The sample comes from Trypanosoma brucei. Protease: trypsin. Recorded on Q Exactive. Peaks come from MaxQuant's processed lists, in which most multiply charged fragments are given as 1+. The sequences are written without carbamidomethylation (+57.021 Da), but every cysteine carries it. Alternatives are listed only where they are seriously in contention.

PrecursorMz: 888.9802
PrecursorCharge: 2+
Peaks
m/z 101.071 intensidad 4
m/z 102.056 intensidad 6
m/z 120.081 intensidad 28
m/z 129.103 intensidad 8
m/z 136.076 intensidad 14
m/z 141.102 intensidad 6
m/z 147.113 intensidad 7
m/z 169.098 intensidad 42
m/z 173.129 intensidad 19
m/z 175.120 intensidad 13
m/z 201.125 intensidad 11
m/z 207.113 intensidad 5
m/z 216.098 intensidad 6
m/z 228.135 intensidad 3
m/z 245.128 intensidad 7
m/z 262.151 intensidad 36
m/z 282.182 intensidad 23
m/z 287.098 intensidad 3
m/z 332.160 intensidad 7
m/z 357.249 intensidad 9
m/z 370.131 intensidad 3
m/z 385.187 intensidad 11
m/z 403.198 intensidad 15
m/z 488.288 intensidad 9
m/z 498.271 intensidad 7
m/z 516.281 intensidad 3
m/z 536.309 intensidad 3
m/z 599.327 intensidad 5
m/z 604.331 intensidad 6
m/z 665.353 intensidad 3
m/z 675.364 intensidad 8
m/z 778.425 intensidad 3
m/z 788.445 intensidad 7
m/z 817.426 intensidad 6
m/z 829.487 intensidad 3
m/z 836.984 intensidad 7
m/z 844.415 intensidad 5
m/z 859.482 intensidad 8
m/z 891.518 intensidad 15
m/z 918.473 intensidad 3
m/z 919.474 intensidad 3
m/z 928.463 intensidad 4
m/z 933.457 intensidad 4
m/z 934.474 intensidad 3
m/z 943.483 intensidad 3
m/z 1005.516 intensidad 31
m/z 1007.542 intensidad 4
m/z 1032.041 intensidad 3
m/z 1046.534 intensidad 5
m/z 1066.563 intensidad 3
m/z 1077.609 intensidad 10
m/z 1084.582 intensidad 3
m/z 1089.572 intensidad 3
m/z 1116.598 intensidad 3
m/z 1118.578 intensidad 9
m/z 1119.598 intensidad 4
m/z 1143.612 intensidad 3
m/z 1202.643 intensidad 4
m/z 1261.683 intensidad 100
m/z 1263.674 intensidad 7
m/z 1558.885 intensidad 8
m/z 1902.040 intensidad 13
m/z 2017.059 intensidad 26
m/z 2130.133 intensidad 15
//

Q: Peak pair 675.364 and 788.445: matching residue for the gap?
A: They sit 113.081 apart, and that matches leucine or isoleucine (L/I) (residue mass 113.084).

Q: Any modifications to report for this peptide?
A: No, none.

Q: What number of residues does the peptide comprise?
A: Its length is 18 residues.

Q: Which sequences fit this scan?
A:
1) SFPALPSAFALAGEVTAK (prob. 99%)

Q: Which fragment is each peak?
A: 102.056: E immonium; 120.081: F immonium; 129.103: y1-H2O; 147.113: y1; 201.125: y2-NH3; 207.113: a2; 282.182: internal PAL; 332.160: b3; 385.187: b4-H2O; 403.198: b4; 488.288: a5; 498.271: b5-H2O; 516.281: b5; 604.331: y6; 675.364: y7; 788.445: y8; 859.482: y9; 918.473: b9; 919.474: b9 iso1; 1077.609: y11; 1084.582: b11-H2O; 1261.683: y13

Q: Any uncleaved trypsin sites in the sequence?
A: Count: 0.